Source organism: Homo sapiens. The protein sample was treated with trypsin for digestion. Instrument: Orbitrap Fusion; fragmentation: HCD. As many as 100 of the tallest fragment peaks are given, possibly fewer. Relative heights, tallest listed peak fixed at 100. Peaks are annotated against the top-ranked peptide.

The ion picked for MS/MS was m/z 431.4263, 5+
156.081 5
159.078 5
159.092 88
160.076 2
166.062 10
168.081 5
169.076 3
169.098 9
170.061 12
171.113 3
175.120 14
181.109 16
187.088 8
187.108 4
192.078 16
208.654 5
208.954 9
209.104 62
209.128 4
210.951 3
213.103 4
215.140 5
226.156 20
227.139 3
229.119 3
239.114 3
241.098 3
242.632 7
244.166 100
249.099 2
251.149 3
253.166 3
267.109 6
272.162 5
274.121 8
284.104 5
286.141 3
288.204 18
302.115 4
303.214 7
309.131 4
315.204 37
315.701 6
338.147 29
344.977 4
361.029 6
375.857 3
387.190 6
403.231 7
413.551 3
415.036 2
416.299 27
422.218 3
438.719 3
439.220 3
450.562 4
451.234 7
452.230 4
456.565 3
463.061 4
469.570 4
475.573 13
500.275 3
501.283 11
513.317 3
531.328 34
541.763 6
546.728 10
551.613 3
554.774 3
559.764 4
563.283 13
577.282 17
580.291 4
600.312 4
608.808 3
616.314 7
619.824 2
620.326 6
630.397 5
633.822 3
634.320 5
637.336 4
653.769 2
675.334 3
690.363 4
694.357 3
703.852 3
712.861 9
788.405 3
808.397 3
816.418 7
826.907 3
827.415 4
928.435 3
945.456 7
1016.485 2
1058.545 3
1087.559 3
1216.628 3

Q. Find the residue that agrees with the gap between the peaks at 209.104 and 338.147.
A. Observed difference: 129.043. Matching residue: glutamate (E). Residue mass: 129.043.

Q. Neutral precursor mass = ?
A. 2152.095 Da, which is the difference m/z − 1.00728 multiplied by 5.

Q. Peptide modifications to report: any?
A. None.

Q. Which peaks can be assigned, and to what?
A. 159.078 (int. TG) | 159.092 (immonium W) | 169.098 (int. AP) | 171.113 (int. GI) | 181.109 (a2) | 209.104 (b2) | 215.140 (int. IT) | 226.156 (y2-H2O) | 227.139 (y2-NH3) | 229.119 (int. ID) | 239.114 (int. HE-CO) | 242.632 (y4-NH3++) | 244.166 (y2) | 249.099 (int. HE-H2O) | 251.149 (y4++) | 267.109 (int. HE) | 272.162 (int. ITG) | 274.121 (int. DW-CO) | 286.141 (int. GID) | 302.115 (int. DW) | 309.131 (int. HNG) | 315.204 (y3) | 338.147 (b3) | 387.190 (int. TGID) | 422.218 (int. NGHI) | 451.234 (b4) | 456.565 (b12+++) | 475.573 (b13+++) | 500.275 (int. ELKE) | 501.283 (y4) | 551.613 (b15+++) | 577.282 (b10++) | 616.314 (y5) | 633.822 (b11++) | 675.334 (b12-H2O++) | 690.363 (b6-H2O) | 703.852 (b13-H2O++) | 712.861 (b13++) | 826.907 (b15++) | 827.415 (b7-H2O) | 1016.485 (b9)

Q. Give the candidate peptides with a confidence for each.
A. AHELKEHNGHITGIDWAPK
Posterior probability: 99%

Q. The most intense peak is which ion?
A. The peak at m/z 244.166 is the ion y2, which here means the last 2 residues (PK), charge 1+.

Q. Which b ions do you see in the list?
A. b2, b3, b4, b9, b10, b11, b12, b13 and b15.

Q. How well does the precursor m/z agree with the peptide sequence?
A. theoretical_mz=431.4236; error=+6.4 ppm.